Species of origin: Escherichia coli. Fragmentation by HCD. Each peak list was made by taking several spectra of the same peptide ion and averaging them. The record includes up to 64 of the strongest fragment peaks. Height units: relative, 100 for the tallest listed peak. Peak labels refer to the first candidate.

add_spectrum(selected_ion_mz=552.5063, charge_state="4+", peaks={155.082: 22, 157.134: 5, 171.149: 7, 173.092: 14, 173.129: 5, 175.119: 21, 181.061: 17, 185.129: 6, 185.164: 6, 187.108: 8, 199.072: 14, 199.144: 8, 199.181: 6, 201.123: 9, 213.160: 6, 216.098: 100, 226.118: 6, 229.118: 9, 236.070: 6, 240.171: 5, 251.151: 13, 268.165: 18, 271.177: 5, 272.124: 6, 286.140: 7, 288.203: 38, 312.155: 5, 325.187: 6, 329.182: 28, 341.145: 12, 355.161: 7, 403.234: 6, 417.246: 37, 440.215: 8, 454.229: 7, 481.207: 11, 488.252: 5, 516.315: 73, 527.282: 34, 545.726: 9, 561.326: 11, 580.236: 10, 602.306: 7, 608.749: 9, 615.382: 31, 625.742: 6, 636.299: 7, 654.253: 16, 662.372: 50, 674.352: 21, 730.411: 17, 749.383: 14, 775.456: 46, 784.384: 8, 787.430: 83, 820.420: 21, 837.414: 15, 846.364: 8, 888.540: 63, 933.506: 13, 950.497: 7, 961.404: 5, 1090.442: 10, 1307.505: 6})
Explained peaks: 787.43 y7, 516.32 y4, 288.20 y2, 417.25 y3, 615.38 y5, 175.12 y1, 730.41 y6, 654.25 b11^2, 251.15 b2, 481.21 b8^2, 1090.44 b9, 545.73 b9^2, 602.31 b5, 286.14 internal IGD, 625.74 b10^2, 1307.51 b11, 272.12 internal GDV, 961.40 b8, 271.18 y2-NH3
Top candidate: LHVHDEN[Deamidated]N[Deamidated]EC[Carbamidomethyl]GIGDVVEIR
Confidence in the match: high
Other candidates: none
Monoisotopic mass: 2205.9961 Da
Explained intensity: 36%
Bond coverage: 13 of 18
Source protein: Small ribosomal subunit protein uS17 (rpsQ, P0AG63)
Protein positions: 44-62
Residues the ladder does not order: L1-H2, V3-D5, E6-N8